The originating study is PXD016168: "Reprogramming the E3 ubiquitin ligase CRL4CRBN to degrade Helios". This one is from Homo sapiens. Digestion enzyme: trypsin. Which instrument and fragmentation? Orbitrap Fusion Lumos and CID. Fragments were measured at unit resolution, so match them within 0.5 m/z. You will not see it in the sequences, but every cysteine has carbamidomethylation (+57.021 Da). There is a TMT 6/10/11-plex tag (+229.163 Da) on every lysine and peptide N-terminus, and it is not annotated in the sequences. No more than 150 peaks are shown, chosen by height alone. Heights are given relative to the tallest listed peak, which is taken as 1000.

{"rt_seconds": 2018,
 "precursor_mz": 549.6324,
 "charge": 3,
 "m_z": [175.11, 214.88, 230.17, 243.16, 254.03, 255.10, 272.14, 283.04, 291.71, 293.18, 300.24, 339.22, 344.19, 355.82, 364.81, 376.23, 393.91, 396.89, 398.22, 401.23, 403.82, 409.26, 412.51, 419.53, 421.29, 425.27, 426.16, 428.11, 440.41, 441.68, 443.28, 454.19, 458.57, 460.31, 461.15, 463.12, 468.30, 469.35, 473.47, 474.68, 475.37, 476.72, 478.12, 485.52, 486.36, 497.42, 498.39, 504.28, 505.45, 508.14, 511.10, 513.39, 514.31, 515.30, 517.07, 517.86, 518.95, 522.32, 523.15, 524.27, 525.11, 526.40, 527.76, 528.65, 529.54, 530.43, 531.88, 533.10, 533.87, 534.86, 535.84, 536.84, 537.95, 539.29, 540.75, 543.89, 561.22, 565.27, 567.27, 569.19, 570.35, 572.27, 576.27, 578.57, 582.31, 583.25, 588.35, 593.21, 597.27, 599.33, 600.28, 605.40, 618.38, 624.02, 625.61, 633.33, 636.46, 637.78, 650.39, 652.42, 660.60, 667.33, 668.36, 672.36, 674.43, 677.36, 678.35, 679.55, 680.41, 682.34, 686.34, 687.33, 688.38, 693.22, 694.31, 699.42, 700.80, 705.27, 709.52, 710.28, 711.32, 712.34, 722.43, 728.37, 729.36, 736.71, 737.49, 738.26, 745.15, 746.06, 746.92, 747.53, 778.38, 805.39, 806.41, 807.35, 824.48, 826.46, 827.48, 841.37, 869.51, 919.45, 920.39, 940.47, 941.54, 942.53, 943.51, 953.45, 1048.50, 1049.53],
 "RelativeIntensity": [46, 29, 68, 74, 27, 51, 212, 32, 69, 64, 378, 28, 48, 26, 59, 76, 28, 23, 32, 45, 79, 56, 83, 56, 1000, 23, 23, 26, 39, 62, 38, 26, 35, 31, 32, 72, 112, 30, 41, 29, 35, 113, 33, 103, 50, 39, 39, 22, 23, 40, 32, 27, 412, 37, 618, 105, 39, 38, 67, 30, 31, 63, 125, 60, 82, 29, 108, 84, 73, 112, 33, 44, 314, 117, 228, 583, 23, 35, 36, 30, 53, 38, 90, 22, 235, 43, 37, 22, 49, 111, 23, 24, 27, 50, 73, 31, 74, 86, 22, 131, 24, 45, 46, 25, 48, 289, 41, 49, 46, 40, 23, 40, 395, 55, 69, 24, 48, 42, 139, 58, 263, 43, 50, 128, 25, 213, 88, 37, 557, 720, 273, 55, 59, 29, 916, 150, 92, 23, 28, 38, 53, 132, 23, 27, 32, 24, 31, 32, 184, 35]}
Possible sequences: {"NGLYEIENGRPR": "99%"}
PTMs: only the fixed ones
Elemental formula: C68[13C]4H116N21[15N]O22
Theoretical neutral mass: 1645.8739 Da
Protein match: ADP-ribose pyrophosphatase, mitochondrial (NUDT9, Q9BW91)
Organism: Homo sapiens
Matched peaks: 175.11 -> y(1); 272.14 -> y(2); 300.24 -> y(5)^2; 344.19 -> b(1); 401.23 -> b(2); 421.29 -> y(7)^2; 468.30 -> y(4)-NH3; 469.35 -> y(4)-NH3 isotope; 476.72 -> y(8)-H2O^2; 514.31 -> b(3); 515.30 -> b(3) isotope; 543.89 -> precursor-H2O^3; 599.33 -> y(5); 600.28 -> y(5) isotope; 652.42 -> y(11)^2; 677.36 -> b(4); 678.35 -> b(4) isotope; 688.38 -> b(10)^2; 711.32 -> y(6)-NH3; 712.34 -> y(6)-NH3 isotope; 728.37 -> y(6); 729.36 -> y(6) isotope; 736.71 -> b(11)^2; 806.41 -> b(5); 807.35 -> b(5) isotope; 919.45 -> b(6); 920.39 -> b(6) isotope; 1048.50 -> b(7); 1049.53 -> b(7) isotope